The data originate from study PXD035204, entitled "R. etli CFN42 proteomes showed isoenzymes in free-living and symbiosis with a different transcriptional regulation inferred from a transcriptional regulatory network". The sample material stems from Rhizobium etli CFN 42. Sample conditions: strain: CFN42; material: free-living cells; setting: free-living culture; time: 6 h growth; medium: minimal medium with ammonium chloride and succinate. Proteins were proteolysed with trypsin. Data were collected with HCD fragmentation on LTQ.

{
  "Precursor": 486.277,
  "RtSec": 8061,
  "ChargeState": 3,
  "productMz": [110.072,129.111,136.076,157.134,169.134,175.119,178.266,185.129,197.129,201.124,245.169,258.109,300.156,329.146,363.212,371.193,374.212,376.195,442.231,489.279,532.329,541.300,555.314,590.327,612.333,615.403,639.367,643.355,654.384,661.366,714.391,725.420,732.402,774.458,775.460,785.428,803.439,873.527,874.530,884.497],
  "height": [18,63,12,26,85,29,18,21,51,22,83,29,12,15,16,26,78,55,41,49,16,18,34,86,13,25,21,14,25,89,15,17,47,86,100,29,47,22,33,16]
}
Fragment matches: y6+ at 661.366; y5+ at 590.327; y3+ at 376.195; y4+ at 489.279; y7+ at 732.402; y8+ at 803.439; b5+ at 442.231; b6+ at 555.314; int. ADA at 258.109; y8-H2O+ at 785.428; y1+ at 175.119; a2+ at 157.134; b4+ at 371.193; b7+ at 654.384; int. LS at 201.124; b2+ at 185.129; b8+ at 725.420; y9-H2O+ at 884.497; int. ADAA at 329.146; y7-H2O+ at 714.391; y6-H2O+ at 643.355; b3+ at 300.156
Peptide call: IADAALVAAATLSNR
Match confidence: 0.99
Mods: none | Monoisotopic mass: 1455.8045 Da | Bond coverage: 12 of 14 | Source protein: Chaperone protein ClpB (clpB, Q2K3T4) | Residues: 366-380 | Observed mass: 1455.809 Da | Order not shown by the fragments: I1-A2, S13-N14